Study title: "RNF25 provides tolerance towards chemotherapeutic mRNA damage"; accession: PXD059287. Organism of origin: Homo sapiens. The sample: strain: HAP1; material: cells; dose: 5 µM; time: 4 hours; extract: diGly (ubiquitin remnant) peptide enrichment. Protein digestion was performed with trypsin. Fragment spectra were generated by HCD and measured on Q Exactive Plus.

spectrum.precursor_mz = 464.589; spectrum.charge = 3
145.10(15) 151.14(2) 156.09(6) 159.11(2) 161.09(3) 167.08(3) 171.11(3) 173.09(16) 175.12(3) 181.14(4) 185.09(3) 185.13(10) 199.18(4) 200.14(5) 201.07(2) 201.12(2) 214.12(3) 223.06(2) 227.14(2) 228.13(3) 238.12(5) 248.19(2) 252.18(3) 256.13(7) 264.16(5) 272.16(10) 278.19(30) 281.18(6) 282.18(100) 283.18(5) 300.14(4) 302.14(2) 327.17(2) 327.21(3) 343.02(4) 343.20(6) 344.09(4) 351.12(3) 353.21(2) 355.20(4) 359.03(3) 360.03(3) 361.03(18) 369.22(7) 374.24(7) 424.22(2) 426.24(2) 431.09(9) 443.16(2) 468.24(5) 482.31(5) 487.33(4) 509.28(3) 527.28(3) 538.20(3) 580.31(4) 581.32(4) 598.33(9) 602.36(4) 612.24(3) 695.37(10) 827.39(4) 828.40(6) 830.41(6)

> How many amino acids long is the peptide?
A total of 14 residues.

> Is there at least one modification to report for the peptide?
Yes. Reportable: a heavy SILAC label on R14.

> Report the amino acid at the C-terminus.
Arginine, R.

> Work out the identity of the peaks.
y_1 185.13, y_2 282.18, y_4 468.24, y_6 695.37, b_2 173.09, b_3 272.16, b_4 343.20, b_6 527.28, b_6-H2O 509.28, b_7-H2O 580.31, a_2 145.10, internal PS-H2O 167.08, internal AV 171.11, internal PS 185.09, internal NL-CO 200.14, internal VN 214.12, internal NL 228.13, internal APS-H2O 238.12, internal APS 256.13, internal APSA 327.17, internal VNL 327.21, internal VAPS 355.20

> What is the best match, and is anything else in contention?
TAVAPSAVNLADPR[Label:13C(6)15N(4)]
Conf.: secure
Runners-up: none close

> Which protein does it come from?
Serine/arginine repetitive matrix protein 2 (SRRM2, Q9UQ35), residues 2275 to 2288.